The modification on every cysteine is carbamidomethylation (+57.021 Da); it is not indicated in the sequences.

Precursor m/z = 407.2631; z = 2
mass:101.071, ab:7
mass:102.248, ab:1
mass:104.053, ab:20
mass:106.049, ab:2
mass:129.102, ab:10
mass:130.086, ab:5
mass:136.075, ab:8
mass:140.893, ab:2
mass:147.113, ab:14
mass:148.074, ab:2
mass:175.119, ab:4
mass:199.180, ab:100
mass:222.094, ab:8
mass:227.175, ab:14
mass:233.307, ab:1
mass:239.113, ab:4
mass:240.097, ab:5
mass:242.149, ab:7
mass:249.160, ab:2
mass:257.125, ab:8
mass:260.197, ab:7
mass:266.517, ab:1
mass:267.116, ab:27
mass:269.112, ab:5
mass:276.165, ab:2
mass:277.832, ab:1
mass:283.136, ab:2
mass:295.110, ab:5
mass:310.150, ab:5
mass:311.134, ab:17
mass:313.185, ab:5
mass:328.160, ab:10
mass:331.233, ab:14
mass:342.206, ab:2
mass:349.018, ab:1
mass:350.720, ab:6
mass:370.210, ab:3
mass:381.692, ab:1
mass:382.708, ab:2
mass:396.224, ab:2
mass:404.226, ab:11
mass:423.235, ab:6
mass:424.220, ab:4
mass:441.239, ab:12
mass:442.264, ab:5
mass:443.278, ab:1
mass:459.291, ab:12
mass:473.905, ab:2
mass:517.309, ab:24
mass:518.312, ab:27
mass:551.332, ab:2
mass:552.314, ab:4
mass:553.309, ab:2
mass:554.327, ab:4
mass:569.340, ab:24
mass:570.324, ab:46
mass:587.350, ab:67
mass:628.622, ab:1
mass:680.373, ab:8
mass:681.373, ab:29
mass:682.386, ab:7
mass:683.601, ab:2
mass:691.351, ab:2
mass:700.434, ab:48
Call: IIQQALK
Match probability: 0.99
Theoretical neutral mass: 812.5120 Da; Precursor error: -0.4 ppm; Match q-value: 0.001
Fragment ions: 101.071 is immonium Q, 129.102 is y1-H2O, 130.086 is y1-NH3, 147.113 is y1, 199.180 is a2, 227.175 is b2, 242.149 is int(IQ), 257.125 is int(QQ), 260.197 is y2, 313.185 is int(QAL), 328.160 is int(QQA), 331.233 is y3, 342.206 is y6-NH3++, 350.720 is y6++, 370.210 is int(IQQ), 442.264 is y4-NH3, 459.291 is y4, 554.327 is b5, 570.324 is y5-NH3, 587.350 is y5, 700.434 is y6

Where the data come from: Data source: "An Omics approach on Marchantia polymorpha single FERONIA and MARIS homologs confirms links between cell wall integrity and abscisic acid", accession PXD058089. The sample analysed here came from Marchantia polymorpha. Experimental condition: run type: fraction series; material: thallus with rhizoids; pooled conditions: Tak-1, Tak-2, Mpfer-1, Mpmri-1; extract: strong cation exchange fractionation; fraction: SCX fraction 6. The sample was digested using trypsin. Instrument: Q Exactive Plus, HCD.